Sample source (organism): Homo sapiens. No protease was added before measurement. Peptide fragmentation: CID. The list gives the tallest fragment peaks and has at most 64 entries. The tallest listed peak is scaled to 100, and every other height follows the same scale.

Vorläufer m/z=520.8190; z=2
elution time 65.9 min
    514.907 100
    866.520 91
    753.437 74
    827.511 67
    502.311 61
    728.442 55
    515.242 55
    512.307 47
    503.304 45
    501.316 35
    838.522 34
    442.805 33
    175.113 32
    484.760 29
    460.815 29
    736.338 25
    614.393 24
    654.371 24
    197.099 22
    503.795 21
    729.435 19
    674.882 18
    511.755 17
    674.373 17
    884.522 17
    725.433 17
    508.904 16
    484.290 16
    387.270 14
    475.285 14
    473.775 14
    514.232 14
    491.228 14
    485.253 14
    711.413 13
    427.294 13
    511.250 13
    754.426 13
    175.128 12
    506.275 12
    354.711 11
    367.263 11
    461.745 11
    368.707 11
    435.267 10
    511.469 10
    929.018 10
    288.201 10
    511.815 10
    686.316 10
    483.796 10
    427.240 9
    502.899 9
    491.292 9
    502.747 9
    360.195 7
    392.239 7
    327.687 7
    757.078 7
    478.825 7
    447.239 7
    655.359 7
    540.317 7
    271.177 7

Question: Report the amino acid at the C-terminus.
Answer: Arginine, R.

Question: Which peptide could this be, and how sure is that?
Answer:
#1 GRVNLNVLR 99%

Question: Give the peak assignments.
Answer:
m/z 271.177: y2-NH3
m/z 288.201: y2
m/z 327.687: b6++
m/z 368.707: b7-NH3++
m/z 387.270: y3
m/z 427.240: b4
m/z 483.796: y8-NH3++
m/z 484.290: y4-NH3
m/z 501.316: y4
m/z 511.815: precursor-H2O++
m/z 512.307: precursor-NH3++
m/z 540.317: b5
m/z 614.393: y5
m/z 654.371: b6
m/z 711.413: y6-NH3
m/z 728.442: y6
m/z 753.437: b7
m/z 827.511: y7
m/z 838.522: a8
m/z 866.520: b8

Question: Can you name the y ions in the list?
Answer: y2, y3, y4, y5, y6 and y7.

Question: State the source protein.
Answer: Vacuolar protein sorting-associated protein 33A (VPS33A, Q96AX1), residues 8 to 16.

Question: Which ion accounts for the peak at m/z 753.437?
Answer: m/z 753.437: b7, the first 7 residues (GRVNLNV), charge 1+.

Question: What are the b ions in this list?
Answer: b4, b5, b6, b7 and b8.